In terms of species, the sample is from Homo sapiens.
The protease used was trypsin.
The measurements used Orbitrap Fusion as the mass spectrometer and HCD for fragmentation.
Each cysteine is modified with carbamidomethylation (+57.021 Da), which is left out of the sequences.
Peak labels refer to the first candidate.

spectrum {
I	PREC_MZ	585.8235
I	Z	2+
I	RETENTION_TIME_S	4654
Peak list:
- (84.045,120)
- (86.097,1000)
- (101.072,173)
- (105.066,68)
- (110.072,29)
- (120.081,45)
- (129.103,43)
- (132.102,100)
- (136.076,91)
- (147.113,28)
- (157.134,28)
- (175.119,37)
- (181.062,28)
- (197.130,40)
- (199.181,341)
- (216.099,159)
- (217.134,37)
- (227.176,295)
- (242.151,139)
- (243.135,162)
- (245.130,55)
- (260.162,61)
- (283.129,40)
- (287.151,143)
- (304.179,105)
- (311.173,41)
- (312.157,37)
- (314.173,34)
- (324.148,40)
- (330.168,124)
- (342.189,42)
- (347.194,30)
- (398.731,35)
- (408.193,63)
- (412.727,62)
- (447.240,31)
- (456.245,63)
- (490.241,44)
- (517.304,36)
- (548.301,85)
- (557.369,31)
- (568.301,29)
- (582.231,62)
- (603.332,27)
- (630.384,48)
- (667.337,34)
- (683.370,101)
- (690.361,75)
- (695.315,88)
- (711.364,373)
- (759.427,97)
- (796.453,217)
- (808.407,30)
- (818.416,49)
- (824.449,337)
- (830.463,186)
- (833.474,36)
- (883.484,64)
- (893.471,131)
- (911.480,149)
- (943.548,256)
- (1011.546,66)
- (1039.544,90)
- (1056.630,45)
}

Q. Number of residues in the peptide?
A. 9 residues long.

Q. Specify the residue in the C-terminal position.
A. L/I, that is, leucine or isoleucine.

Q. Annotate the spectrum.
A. 132.102 -> y1, 260.162 -> y2, 347.194 -> y3, 304.179 -> b2, 548.301 -> b4, 711.364 -> b5, 824.449 -> b6, 412.727 -> b6++, 911.480 -> b7, 456.245 -> b7++, 1039.544 -> b8, 242.151 -> y2-H2O, 243.135 -> y2-NH3, 330.168 -> y3-NH3, 287.151 -> b2-NH3, 893.471 -> b7-H2O, 447.240 -> b7-H2O++, 683.370 -> a5, 796.453 -> a6, 883.484 -> a7, 1011.546 -> a8, 216.099 -> SQ internal, 217.134 -> PF-CO internal, 245.130 -> PF internal, 408.193 -> PFY internal, 84.045 -> Imm-Q-NH3, 86.097 -> Imm-L/I, 101.072 -> Imm-Q, 120.081 -> Imm-F, 136.076 -> Imm-Y

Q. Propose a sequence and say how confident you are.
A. FRPFYLSQL
Estimated confidence: almost certain, 99%
Close rivals: nothing close

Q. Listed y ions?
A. y1, y2 and y3.